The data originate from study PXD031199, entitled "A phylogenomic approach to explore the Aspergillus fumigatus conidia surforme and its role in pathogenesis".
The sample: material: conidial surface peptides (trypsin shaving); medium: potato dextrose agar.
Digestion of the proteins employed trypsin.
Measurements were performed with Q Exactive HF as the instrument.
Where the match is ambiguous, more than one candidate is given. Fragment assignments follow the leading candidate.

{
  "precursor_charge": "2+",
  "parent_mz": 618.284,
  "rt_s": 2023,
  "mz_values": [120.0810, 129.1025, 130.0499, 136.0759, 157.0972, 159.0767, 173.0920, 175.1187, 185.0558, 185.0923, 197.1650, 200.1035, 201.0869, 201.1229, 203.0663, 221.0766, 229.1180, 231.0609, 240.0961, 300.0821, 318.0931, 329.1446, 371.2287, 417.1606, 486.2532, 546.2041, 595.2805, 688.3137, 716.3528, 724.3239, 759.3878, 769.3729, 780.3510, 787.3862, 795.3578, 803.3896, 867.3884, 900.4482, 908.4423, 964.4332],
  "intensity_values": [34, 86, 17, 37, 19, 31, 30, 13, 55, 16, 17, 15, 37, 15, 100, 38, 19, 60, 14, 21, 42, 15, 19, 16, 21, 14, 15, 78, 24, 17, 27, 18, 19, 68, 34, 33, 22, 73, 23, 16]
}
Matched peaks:
221.0766,y2
371.2287,b3
486.2532,b4
688.3137,b6
787.3862,b7
203.0663,y2-H2O
318.0931,y3-H2O
769.3729,b7-H2O
759.3878,a7
417.1606,DSDV internal
Call: KLEDSDVIDDS, 99%
Molecular formula: C50H82N12O24; Theoretical neutral mass: 1234.5565 Da; Intensity explained: 34%; Bonds covered: 5 of 10; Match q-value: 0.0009; Observed mass: 1234.553 Da; Order taken from the database: K1-E3, S5-D6, I8-D9, D10-S11